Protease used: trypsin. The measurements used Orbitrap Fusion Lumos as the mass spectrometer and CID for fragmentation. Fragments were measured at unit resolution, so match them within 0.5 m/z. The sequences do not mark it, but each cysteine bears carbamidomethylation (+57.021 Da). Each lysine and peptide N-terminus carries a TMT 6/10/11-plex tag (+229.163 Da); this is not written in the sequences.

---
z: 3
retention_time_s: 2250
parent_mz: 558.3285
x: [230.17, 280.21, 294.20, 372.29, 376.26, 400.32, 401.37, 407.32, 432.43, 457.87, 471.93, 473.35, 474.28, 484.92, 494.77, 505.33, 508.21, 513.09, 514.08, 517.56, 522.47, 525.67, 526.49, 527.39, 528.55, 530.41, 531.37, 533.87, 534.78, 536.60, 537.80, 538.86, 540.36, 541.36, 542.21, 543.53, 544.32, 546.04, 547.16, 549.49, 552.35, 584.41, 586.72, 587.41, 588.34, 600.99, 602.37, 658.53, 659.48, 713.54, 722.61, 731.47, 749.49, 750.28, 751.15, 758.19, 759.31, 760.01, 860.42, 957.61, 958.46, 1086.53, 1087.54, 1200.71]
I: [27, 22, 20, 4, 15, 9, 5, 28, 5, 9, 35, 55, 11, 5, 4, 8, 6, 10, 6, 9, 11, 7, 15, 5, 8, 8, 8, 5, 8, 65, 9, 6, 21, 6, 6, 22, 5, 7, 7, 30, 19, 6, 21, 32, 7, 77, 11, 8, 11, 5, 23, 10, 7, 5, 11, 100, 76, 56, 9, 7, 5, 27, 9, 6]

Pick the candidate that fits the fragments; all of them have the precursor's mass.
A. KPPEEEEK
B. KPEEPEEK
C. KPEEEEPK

The answer is KPEEEEPK, option C.

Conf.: 0.99
Fragment assignments:
376.26  y1+ +K
473.35  y2+ +P
602.37  y3+ +E
731.47  y4+ +E
860.42  y5+ +E
1086.53  y7+ +PE
587.41  b1+ +K
294.20  b1++
407.32  b3++ +PE
471.93  b4++ +E
536.60  b5++ +E
1200.71  b6+ +E
600.99  b6++
584.41  y3-H2O+
534.78  y7-H2O++
552.35  precursor-H2O+++
474.28  y2+ iso1
588.34  b1+ iso1
1087.54  y7+ iso1